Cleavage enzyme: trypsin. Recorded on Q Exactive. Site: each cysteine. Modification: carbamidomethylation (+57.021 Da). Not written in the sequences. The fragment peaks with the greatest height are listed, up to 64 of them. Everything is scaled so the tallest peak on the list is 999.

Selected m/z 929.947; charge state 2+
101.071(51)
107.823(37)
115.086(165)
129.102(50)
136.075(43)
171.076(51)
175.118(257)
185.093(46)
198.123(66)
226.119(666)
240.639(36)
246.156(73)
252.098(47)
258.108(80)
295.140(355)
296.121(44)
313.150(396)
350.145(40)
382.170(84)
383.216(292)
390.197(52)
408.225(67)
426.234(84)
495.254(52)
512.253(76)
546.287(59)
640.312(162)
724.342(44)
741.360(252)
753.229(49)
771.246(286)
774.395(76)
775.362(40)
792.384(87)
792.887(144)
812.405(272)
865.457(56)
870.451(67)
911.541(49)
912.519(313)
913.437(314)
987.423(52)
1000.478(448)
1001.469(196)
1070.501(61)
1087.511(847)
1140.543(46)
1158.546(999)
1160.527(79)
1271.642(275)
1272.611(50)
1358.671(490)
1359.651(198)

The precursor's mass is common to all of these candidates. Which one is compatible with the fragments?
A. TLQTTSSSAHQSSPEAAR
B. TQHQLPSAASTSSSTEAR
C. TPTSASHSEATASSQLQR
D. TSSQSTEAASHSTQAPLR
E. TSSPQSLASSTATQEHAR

Best fit: E
b and y ion matches: 3 for A, 2 for B, 1 for C, 2 for D and 14 for E.

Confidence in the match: 99%
Peak annotations:
| m/z | ion |
|---|---|
| 175.118 | y1 |
| 246.156 | y2 |
| 383.216 | y3 |
| 512.253 | y4 |
| 640.312 | y5 |
| 741.360 | y6 |
| 812.405 | y7 |
| 913.437 | y8 |
| 1000.478 | y9 |
| 1087.511 | y10 |
| 1158.546 | y11 |
| 1271.642 | y12 |
| 1358.671 | y13 |
| 792.384 | y15++ |
| 724.342 | y6-NH3 |
| 1070.501 | y10-NH3 |
| 1140.543 | y11-H2O |
| 171.076 | b2-H2O |
| 258.108 | b3-H2O |
| 185.093 | int. SP |
| 198.123 | int. PQ-CO |
| 226.119 | int. PQ |
| 295.140 | int. SPQ-H2O |
| 313.150 | int. SPQ |
| 426.234 | int. PQSL |
| 101.071 | immonium Q |
| 792.887 | y15++ isotope |